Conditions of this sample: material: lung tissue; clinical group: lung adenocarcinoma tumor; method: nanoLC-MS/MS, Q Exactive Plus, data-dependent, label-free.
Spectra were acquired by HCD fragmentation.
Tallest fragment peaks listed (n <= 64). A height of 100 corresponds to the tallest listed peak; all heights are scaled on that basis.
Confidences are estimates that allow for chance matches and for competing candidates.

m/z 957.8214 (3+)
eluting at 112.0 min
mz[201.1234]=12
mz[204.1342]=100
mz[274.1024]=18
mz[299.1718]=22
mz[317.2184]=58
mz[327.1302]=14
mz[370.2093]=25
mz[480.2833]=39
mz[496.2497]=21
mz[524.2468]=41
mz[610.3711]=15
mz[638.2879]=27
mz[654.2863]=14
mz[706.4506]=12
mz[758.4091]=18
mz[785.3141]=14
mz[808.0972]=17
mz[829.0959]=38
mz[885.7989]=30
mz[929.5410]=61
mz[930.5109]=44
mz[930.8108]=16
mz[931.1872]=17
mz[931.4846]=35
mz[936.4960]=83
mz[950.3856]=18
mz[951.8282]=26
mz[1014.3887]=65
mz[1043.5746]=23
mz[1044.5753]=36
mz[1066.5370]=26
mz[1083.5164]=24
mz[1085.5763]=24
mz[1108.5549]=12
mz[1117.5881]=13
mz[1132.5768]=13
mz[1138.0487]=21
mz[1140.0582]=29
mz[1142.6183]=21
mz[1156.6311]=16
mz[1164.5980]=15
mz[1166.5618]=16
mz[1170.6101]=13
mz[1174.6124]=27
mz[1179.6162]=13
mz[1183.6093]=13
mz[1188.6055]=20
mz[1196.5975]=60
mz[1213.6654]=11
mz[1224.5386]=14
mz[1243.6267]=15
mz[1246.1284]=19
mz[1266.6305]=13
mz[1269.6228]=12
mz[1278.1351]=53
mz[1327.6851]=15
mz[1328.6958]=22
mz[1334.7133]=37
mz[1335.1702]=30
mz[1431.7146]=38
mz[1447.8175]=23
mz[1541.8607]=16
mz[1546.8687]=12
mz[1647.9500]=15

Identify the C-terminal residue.
It is lysine (K).

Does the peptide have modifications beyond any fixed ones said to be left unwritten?
Affirmative: oxidation on M7.

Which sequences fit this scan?
TDGLHNM[Oxidation]GGDPITVIDEIRDLLYIGK [very high, 99%]

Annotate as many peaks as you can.
201.1234 -> internal-TV, 204.1342 -> y2, 274.1024 -> b3, 317.2184 -> y3, 327.1302 -> internal-GGDP, 480.2833 -> y4, 496.2497 -> a5, 524.2468 -> b5, 638.2879 -> b6, 654.2863 -> b13-18(2+), 706.4506 -> y6, 785.3141 -> b7, 885.7989 -> y24(3+), 929.5410 -> y16(2+), 936.4960 -> parent-64(3+), 951.8282 -> parent-18(3+), 1014.3887 -> b10, 1083.5164 -> b20(2+), 1117.5881 -> y20(2+), 1140.0582 -> b21(2+), 1142.6183 -> y21-64(2+), 1174.6124 -> y21(2+), 1196.5975 -> b22(2+), 1224.5386 -> b12, 1269.6228 -> b23-17(2+), 1278.1351 -> b23(2+), 1334.7133 -> y11, 1447.8175 -> y12, 1546.8687 -> y13, 1647.9500 -> y14